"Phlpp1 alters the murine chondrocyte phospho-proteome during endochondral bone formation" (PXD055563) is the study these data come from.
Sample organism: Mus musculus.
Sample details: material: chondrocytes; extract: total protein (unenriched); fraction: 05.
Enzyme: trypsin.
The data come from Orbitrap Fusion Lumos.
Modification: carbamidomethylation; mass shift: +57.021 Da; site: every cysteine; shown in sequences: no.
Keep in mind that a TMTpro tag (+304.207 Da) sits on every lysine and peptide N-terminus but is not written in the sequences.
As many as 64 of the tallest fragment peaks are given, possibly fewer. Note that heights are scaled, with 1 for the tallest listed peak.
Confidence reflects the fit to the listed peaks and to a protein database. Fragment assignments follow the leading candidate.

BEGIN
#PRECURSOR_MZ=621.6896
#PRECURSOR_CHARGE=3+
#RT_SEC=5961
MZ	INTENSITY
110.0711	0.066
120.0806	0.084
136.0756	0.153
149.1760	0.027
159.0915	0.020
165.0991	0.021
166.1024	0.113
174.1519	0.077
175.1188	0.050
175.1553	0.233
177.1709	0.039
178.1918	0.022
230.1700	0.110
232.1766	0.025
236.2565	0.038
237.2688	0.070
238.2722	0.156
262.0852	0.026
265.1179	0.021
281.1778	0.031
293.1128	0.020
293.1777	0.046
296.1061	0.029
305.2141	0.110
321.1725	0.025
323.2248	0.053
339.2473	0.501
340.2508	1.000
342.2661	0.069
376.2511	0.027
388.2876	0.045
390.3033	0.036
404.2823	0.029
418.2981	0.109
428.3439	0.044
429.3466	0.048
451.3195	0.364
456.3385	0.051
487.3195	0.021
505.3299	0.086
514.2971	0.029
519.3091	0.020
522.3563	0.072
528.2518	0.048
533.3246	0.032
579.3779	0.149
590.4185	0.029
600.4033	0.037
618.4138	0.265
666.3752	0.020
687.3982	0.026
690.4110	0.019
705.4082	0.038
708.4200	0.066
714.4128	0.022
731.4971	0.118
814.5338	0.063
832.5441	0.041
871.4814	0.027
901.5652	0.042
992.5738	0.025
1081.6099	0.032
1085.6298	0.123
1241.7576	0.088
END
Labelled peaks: {"136.0756": "imm(Y)", "305.2141": "tag ion", "390.3033": "a1", "418.2981": "b1", "451.3195": "y1", "487.3195": "b2-H2O", "505.3299": "b2", "522.3563": "y2", "579.3779": "y3", "590.4185": "a3", "600.4033": "b3-H2O", "618.4138": "b3", "690.4110": "y4-H2O", "708.4200": "y4", "731.4971": "b4", "814.5338": "b5-H2O", "832.5441": "b5", "871.4814": "y5", "992.5738": "b6"}
Peptide candidates:
1. LSLITCYEGAK (confidence 0.99)
Mods: only the fixed ones
Molecular formula: C71[13C]14H141N15[15N]4O24S
Precursor error: +0.1 ppm
Matched intensity: 32%
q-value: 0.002
Protein's organism: Mus musculus
Observed mass: 1862.047 Da